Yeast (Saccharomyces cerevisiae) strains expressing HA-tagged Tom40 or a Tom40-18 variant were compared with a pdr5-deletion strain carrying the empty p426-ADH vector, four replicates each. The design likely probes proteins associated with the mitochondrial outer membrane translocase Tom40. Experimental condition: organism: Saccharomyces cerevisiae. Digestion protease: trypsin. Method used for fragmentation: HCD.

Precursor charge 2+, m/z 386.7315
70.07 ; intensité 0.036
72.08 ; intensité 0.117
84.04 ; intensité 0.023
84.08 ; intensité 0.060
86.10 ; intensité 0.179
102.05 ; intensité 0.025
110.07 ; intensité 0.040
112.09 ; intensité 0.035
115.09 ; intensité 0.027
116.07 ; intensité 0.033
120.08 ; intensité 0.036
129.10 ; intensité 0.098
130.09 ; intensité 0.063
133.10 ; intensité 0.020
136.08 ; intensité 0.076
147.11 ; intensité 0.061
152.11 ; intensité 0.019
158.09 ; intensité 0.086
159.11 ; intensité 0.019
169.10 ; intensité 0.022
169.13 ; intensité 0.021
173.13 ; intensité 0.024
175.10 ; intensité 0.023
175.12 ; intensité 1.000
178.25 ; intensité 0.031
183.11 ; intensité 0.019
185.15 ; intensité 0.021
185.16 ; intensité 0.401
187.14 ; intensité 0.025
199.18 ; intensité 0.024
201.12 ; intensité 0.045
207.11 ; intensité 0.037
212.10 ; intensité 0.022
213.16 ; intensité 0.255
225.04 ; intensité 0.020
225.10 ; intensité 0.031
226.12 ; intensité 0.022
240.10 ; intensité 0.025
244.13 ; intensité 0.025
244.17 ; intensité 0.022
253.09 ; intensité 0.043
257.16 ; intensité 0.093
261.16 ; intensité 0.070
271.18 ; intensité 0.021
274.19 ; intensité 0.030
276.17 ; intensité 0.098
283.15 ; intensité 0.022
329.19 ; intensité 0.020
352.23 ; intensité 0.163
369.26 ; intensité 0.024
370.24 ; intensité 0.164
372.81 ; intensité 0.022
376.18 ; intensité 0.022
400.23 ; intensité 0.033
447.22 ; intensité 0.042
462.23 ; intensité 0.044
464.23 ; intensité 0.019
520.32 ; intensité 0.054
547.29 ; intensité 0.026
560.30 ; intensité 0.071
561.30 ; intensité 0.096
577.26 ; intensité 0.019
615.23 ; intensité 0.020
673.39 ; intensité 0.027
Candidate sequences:
1. VLIADNK | very high, 99%
Mods: none; Share of listed intensity explained: 34%; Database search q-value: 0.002; Measured neutral mass: 771.448 Da; Order taken from the database: none
Assigned peaks: imm V (72.08); imm K-NH3 (84.08); imm L/I (86.10); y_1-H2O+ (129.10); y_1-NH3+ (130.09); y_1+ (147.11); a_2+ (185.16); b_2+ (213.16); y_2-NH3+ (244.13); y_2+ (261.16); y_3+ (376.18); y_4+ (447.22); y_5+ (560.30); y_6+ (673.39)